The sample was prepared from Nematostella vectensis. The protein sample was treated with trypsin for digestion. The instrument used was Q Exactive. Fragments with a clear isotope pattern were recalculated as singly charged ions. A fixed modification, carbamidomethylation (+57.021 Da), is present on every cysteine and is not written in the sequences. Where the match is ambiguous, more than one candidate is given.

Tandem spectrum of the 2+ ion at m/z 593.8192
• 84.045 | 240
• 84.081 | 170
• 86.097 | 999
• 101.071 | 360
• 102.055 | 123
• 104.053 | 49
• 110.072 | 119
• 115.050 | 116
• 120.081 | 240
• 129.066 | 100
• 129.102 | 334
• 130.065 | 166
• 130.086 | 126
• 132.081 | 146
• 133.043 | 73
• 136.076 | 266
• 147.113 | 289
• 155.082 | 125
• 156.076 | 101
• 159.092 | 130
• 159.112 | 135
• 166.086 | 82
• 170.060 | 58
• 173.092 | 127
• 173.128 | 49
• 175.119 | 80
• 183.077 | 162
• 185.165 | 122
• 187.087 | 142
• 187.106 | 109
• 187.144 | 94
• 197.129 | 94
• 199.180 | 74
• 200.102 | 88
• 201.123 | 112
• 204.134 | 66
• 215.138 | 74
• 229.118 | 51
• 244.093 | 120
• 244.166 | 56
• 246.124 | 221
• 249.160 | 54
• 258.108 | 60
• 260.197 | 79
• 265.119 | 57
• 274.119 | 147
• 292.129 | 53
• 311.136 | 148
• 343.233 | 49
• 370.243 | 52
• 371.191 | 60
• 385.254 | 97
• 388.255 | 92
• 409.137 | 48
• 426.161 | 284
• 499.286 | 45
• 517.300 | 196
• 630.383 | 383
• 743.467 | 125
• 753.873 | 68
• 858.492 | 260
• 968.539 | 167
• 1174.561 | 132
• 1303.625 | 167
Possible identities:
- EAQDILEQLK: firm
Theoretical neutral mass: 1185.6241 Da
Mass error: -0.2 ppm
Share of listed intensity explained: 52%
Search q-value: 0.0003
Explained peaks:
y(1): 147.113
y(2): 260.197
y(3): 388.255
y(4): 517.300
y(5): 630.383
y(6): 743.467
y(7): 858.492
y(1)-H2O: 129.102
y(1)-NH3: 130.086
y(3)-H2O: 370.243
y(4)-H2O: 499.286
y(8)-H2O: 968.539
b(2)-H2O: 183.077
b(3)-H2O: 311.136
b(4)-H2O: 426.161
a(1): 102.055
a(2): 173.092
internal-LEQ: 371.191
imm. E-H2O: 84.045
imm. K-NH3: 84.081
imm. L/I: 86.097
imm. Q: 101.071